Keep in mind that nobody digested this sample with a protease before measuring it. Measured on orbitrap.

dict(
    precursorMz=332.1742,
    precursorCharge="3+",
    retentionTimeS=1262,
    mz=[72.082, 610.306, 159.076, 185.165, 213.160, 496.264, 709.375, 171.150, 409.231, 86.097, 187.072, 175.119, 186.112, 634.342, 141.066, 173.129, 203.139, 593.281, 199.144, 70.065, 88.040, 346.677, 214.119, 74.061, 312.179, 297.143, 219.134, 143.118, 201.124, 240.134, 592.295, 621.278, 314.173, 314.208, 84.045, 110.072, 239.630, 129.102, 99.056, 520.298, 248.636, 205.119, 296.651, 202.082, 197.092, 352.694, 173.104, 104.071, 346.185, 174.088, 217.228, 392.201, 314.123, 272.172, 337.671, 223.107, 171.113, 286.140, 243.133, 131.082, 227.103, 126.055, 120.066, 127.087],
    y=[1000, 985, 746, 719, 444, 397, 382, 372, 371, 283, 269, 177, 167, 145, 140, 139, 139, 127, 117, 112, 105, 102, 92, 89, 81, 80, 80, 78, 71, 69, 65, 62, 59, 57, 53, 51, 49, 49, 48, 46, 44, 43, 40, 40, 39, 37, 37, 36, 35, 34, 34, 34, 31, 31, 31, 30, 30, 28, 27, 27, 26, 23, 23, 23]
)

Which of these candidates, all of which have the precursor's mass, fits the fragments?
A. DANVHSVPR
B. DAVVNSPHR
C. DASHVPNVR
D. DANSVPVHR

DAVVNSPHR, candidate B.

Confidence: 0.99
What each peak is: 175.119 [y1], 312.179 [y2], 409.231 [y3], 205.119 [y3++], 496.264 [y4], 248.636 [y4++], 610.306 [y5], 709.375 [y6], 187.072 [b2], 286.140 [b3], 392.201 [y3-NH3], 239.630 [y4-H2O++], 592.295 [y5-H2O], 593.281 [y5-NH3], 296.651 [y5-H2O++], 297.143 [y5-NH3++], 346.185 [y6-H2O++], 346.677 [y6-NH3++], 88.040 [a1], 159.076 [a2], 143.118 [internal AV-CO], 171.113 [internal AV], 171.150 [internal VV-CO], 174.088 [internal NS-CO], 199.144 [internal VV], 202.082 [internal NS], 214.119 [internal VN], 70.065 [Imm-P], 72.082 [Imm-V], 110.072 [Imm-H]